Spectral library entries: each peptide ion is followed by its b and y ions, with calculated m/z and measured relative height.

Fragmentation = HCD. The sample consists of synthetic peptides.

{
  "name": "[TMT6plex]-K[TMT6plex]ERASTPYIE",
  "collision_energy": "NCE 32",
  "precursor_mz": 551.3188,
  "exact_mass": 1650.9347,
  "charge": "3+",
  "mz": [148.060, 261.145, 515.824, 566.348, 614.874, 696.406, 752.948],
  "y": [16.00, 12.00, 1.00, 10.00, 4.00, 100.00, 10.00],
  "annotation": ["y_1", "y_2", "b_5++", "b_6++", "b_7++", "b_8++", "b_9++"]
}

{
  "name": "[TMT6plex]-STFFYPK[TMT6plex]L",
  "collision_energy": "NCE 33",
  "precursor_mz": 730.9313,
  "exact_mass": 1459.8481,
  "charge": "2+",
  "mz": [317.202, 418.250, 489.360, 565.318, 586.413, 665.384, 712.387, 749.476, 875.450, 896.544, 1043.613, 1144.660],
  "y": [27.00, 21.00, 4.00, 26.00, 100.00, 30.00, 45.00, 31.01, 45.00, 14.00, 9.00, 9.00],
  "annotation": ["b_1", "b_2", "y_2", "b_3", "y_3", "b_7++", "b_4", "y_4", "b_5", "y_5", "y_6", "y_7"]
}

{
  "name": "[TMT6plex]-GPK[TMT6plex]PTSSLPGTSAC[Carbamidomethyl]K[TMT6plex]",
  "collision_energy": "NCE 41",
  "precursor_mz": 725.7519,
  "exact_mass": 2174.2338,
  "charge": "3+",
  "mz": [268.657, 287.192, 304.175, 347.691, 371.255, 376.276, 384.244, 419.781, 470.305, 475.252, 513.821, 536.306, 557.337, 607.344, 613.879, 662.405, 690.916, 694.376, 741.502, 795.423, 852.445, 939.603, 945.032, 949.497, 1026.635, 1062.582, 1113.667, 1149.614, 1226.751, 1236.646, 1434.746],
  "y": [5.00, 18.99, 1.00, 1.00, 24.00, 41.99, 2.00, 1.00, 20.00, 10.00, 54.00, 54.98, 100.00, 36.01, 24.00, 2.00, 5.00, 41.99, 25.00, 18.99, 35.01, 4.00, 2.00, 87.01, 10.00, 4.00, 18.01, 4.00, 8.00, 3.00, 7.00],
  "annotation": ["y_2++", "b_1", "y_3++", "y_4++", "b_3++", "y_1", "b_2", "b_4++", "b_5++", "y_7++", "b_6++", "y_2", "b_7++", "y_3", "b_8++", "b_9++", "b_10++", "y_4", "b_3", "y_5", "y_6", "b_5", "y_14++", "y_7", "b_6", "y_8", "b_7", "y_9", "b_8", "y_10", "y_12"]
}

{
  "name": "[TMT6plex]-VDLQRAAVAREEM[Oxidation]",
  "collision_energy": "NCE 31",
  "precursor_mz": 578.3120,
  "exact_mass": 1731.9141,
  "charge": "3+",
  "mz": [166.053, 295.096, 329.239, 421.258, 444.266, 456.777, 492.295, 524.764, 541.830, 577.348, 580.240, 588.793, 645.335, 651.277, 685.408, 702.849, 750.345, 784.441, 821.382, 892.419],
  "y": [15.00, 2.00, 5.00, 31.01, 100.00, 5.00, 7.00, 2.00, 14.00, 18.01, 2.00, 2.00, 93.02, 11.00, 7.00, 5.00, 7.00, 3.00, 6.00, 11.00],
  "annotation": ["y_1", "y_2", "b_1", "b_5++", "b_2", "b_6++", "b_7++", "y_9++", "b_8++", "b_9++", "y_4", "y_10++", "y_11++", "y_5", "b_4", "y_12++", "y_6", "b_12++", "y_7", "y_8"]
}

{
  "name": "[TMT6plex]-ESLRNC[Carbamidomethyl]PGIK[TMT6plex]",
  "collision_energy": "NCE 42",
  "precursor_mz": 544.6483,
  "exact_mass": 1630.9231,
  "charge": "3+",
  "mz": [322.221, 358.219, 359.213, 376.276, 415.240, 446.245, 489.360, 495.255, 537.308, 543.782, 546.381, 559.329, 572.293, 593.850, 628.835, 637.366, 643.434, 803.465, 829.473, 917.508, 1143.578],
  "y": [11.22, 24.49, 34.69, 100.00, 12.24, 41.85, 24.49, 9.19, 2.04, 2.04, 55.08, 30.62, 10.21, 3.06, 5.10, 9.19, 81.64, 6.12, 2.04, 5.10, 2.04],
  "annotation": ["y_4++", "b_4++", "b_1", "y_1", "b_5++", "b_2", "y_2", "b_6++", "y_7++", "b_7++", "y_3", "b_3", "b_8++", "y_8++", "b_9++", "y_9++", "y_4", "y_5", "b_5", "y_6", "b_8"]
}

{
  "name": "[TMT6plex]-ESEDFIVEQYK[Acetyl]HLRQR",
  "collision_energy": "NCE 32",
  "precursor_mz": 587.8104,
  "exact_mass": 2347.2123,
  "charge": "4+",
  "mz": [359.213, 440.267, 446.245, 466.925, 504.620, 521.799, 575.287, 585.828, 650.349, 690.314, 699.884, 756.426, 829.960, 837.383, 950.467, 1049.535],
  "y": [2.00, 2.00, 3.00, 4.00, 2.00, 10.00, 5.00, 22.00, 58.98, 47.00, 100.00, 23.00, 2.00, 50.00, 15.00, 1.00],
  "annotation": ["b_1", "y_6++", "b_2", "y_10+++", "y_11+++", "y_7++", "b_3", "y_8++", "y_9++", "b_4", "y_10++", "y_11++", "y_12++", "b_5", "b_6", "b_7"]
}

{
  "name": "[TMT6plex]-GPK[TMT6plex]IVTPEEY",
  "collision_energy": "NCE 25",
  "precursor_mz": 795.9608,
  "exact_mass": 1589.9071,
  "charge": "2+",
  "mz": [182.081, 287.192, 311.124, 440.166, 477.331, 527.855, 537.219, 638.267, 640.903, 652.869, 705.424, 741.502, 854.586, 953.655, 1054.703, 1304.730],
  "y": [4.00, 6.00, 3.00, 1.00, 37.99, 93.02, 43.99, 13.00, 50.00, 2.00, 100.00, 3.00, 8.00, 17.00, 36.01, 2.00],
  "annotation": ["y_1", "b_1", "y_2", "y_3", "b_5++", "b_6++", "y_4", "y_5", "b_8++", "y_9++", "b_9++", "b_3", "b_4", "b_5", "b_6", "y_9"]
}

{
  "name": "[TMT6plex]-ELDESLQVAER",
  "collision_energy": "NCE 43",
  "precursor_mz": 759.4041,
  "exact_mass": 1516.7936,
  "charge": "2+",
  "mz": [175.119, 304.162, 359.213, 375.199, 472.297, 474.267, 587.324, 602.326, 716.366, 802.442, 803.398, 916.482, 931.484, 1044.541, 1046.511, 1159.595],
  "y": [100.00, 7.00, 52.00, 16.00, 17.00, 10.00, 60.01, 8.00, 34.01, 24.00, 68.99, 24.00, 41.99, 22.00, 9.00, 16.00],
  "annotation": ["y_1", "y_2", "b_1", "y_3", "b_2", "y_4", "b_3", "y_5", "b_4", "y_7", "b_5", "b_6", "y_8", "b_7", "y_9", "y_10"]
}